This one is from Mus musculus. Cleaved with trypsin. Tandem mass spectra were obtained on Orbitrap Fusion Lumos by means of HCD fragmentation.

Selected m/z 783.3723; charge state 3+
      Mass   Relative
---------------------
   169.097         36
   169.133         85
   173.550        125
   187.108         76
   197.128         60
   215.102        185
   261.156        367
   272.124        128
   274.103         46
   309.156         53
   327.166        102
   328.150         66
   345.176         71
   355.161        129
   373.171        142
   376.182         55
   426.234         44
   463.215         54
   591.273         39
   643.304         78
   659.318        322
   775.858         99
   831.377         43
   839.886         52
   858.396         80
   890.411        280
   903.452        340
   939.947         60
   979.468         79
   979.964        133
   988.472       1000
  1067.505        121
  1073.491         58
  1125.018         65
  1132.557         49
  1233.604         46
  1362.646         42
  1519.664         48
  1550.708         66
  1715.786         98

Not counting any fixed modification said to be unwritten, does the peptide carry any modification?
Yes, it carries deamidation on N20.

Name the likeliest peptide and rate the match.
* VDGTPVTQGMETTQPSKQSN(deam)NK (confidence 95%)
* VDGTPVTQGMETTQPSKQSNN(deam)K (confidence 5%)

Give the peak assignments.
internal-PV-CO = 169.13, a2 = 187.11, internal-PV = 197.13, b2 = 215.10, y2 = 261.16, b3 = 272.12, internal-DGT = 274.10, internal-TQP-H2O = 309.16, internal-TQP = 327.17, a4 = 345.18, b4-H2O = 355.16, b4 = 373.17, y3 = 376.18, internal-PVTQ = 426.23, y4 = 463.22, y5 = 591.27, internal-PSKQSN(deam) = 643.30, y14++ = 775.86, y15-NH3++ = 831.38, y15++ = 839.89, y16++ = 890.41, y8 = 903.45, y17++ = 939.95, y18-H2O++ = 979.47, y18-NH3++ = 979.96, y18++ = 988.47, y20++ = 1067.51, y21++ = 1125.02, y10 = 1132.56, y11 = 1233.60, y12 = 1362.65, y14 = 1550.71

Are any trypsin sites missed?
n = 1; after K17.